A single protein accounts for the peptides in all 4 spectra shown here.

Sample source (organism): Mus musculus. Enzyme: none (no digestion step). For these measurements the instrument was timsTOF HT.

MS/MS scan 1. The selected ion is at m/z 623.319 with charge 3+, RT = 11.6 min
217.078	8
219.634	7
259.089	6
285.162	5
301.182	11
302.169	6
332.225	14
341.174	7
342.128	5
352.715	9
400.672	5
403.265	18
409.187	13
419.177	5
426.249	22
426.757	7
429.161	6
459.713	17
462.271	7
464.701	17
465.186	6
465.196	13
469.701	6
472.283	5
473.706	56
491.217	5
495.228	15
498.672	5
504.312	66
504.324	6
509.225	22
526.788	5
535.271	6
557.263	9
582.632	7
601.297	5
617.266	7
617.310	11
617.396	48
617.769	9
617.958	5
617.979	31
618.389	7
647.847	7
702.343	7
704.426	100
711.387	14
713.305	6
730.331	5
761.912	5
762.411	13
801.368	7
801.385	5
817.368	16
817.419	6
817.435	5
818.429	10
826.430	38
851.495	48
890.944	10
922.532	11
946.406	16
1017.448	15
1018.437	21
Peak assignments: y3 +KGK 332.23, y4 +A 403.27, y5 +T 504.31, y6 +L 617.40, y7 +S 704.43, y7^2 352.72, y8 +F 851.50, y8^2 426.25, y9 +A 922.53, y13^2 711.39, y14^2 +T 761.91, y15^2 +E 826.43, y16^2 +E 890.94, b2 +SE 217.08, b7 817.37, b7^2 409.19, b8 +E 946.41, b8^2 473.71, b9 +A 1017.45, b9^2 509.23, y15-H2O^2 817.44, b4-H2O 429.16, b7-NH3^2 400.67, b8-H2O^2 464.70, b8-NH3^2 465.20, b11-H2O^2 617.27, b11-NH3^2 617.77, precursor-H2O^3 617.31, internal EE 259.09, internal SLT 302.17
Candidate sequences:
#1 SEETKQNEAFSLTAKGK	confident

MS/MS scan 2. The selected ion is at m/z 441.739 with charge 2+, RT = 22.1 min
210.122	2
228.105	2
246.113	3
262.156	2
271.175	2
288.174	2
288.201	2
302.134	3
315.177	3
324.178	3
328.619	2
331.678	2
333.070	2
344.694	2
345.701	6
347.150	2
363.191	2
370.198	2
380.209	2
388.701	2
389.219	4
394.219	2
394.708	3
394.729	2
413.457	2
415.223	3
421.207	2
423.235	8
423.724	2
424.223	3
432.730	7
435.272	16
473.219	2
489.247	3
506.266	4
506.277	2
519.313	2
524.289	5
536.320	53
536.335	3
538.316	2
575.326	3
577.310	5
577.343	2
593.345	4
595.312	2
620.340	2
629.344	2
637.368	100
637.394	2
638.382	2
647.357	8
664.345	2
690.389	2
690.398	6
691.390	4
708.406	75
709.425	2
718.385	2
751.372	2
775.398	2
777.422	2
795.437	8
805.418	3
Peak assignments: y2 +RL 288.20, y3 +F 435.27, y4 +T 536.32, y5 +T 637.37, y6 +A 708.41, y7 +S 795.44, b7 751.37, y2-NH3 271.18, y5-NH3 620.34, y6-H2O 690.39, y6-H2O^2 345.70, y7-H2O 777.42, y7-H2O^2 389.22, precursor-H2O^2 432.73, internal ATTF 421.21, internal TTFR 506.28
Candidate sequences:
#1 SSATTFRL	confident

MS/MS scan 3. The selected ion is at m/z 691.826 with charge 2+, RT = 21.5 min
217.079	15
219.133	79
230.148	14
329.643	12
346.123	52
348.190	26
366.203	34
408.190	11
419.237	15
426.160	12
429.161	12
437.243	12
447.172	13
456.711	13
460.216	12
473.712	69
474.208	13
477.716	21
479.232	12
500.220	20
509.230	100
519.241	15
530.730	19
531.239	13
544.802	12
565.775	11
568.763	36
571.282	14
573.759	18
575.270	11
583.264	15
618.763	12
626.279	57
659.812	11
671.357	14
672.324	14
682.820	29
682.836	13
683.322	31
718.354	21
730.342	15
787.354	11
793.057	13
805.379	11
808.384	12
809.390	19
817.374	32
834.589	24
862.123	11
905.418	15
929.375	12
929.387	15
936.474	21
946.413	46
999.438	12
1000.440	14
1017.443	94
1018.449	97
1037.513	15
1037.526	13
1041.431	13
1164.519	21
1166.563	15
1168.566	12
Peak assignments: y2 +SL 219.13, y3 +F 366.20, y4 +A 437.24, y7 +QNE 808.38, y8 +K 936.47, y9 +T 1037.53, y10 +E 1166.56, b2 +SE 217.08, b3 +E 346.12, b4 +T 447.17, b5 +K 575.27, b7 +QN 817.37, b8 +E 946.41, b8^2 473.71, b9 +A 1017.44, b9^2 509.23, b10 +F 1164.52, b11^2 +S 626.28, y3-H2O 348.19, b4-H2O 429.16, b8-NH3 929.39, b9-H2O 999.44, b9-NH3 1000.44, b9-H2O^2 500.22, b10-H2O^2 573.76, precursor-H2O^2 682.82, precursor-NH3^2 683.32, internal TK 230.15, b9 13C 1018.45
Candidate sequences:
#1 SEETKQNEAFSL	confident

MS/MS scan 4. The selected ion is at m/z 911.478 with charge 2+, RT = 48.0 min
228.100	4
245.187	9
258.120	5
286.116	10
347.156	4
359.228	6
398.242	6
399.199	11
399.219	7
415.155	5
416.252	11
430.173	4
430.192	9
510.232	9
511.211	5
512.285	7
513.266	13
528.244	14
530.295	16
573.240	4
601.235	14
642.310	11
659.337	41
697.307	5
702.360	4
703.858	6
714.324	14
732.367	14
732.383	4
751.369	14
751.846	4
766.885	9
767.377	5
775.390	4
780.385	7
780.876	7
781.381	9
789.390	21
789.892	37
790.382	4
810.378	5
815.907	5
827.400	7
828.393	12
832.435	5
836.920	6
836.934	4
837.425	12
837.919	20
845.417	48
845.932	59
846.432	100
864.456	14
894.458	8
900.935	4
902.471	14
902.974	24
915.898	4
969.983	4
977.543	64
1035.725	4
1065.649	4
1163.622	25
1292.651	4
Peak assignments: y2 +LL 245.19, y3 +N 359.23, y4 +G 416.25, y5 +N 530.30, y6 +E 659.34, y7 +W 845.42, b4 347.16, b7 +TFR 751.37, b8 +L 864.46, b9 +L 977.54, b10 +W 1163.62, b11 +E 1292.65, b12^2 +N 703.86, b13^2 +G 732.37, b14^2 +N 789.39, b15^2 +L 845.93, y4-H2O 398.24, y4-NH3 399.22, y5-NH3 513.27, y6-NH3 642.31, y7-H2O 827.40, y7-NH3 828.39, b3-H2O 228.10, b5-H2O 430.19, b14-H2O^2 780.39, b14-NH3^2 780.88, b15-H2O^2 836.92, b15-NH3^2 837.43, precursor-H2O^2 902.47, precursor-NH3^2 902.97, internal NGN 286.12, internal NGNL 399.20, internal ENGN 415.16, internal WEN 430.17, b14-NH3^2 13C 781.38, b14^2 13C 789.89, b15-NH3^2 13C 837.92, b15^2 13C 846.43
Candidate sequences:
#1 SSATTFRLLWENGNLL	confident

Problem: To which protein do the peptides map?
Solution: Complement C3 (C3, P01027).